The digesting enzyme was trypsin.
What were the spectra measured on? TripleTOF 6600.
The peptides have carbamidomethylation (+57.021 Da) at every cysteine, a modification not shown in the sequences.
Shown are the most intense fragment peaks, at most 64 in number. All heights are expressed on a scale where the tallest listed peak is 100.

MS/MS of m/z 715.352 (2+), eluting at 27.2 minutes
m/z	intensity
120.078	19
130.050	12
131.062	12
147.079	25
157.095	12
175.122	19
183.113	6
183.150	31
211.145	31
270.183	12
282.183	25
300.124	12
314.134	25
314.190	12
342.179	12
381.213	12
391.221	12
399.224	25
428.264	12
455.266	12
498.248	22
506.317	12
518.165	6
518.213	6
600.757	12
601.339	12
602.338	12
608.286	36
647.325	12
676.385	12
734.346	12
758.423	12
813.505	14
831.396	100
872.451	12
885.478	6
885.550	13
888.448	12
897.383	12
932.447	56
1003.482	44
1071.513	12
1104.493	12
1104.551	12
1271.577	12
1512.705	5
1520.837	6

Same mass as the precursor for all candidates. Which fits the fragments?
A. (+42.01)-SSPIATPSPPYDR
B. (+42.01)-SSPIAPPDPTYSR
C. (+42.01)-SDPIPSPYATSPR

A
Tally of matched b and y ions: 8 for A, 6 for B and 3 for C.

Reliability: almost certain, 99%
Annotated peaks:
| m/z | ion |
|---|---|
| 175.122 | y1+ |
| 734.346 | y6+ |
| 831.396 | y7+ |
| 932.447 | y8+ |
| 1003.482 | y9+ |
| 130.050 | b1+ |
| 314.134 | b3+ |
| 498.248 | b5+ |
| 282.183 | int(PIA) |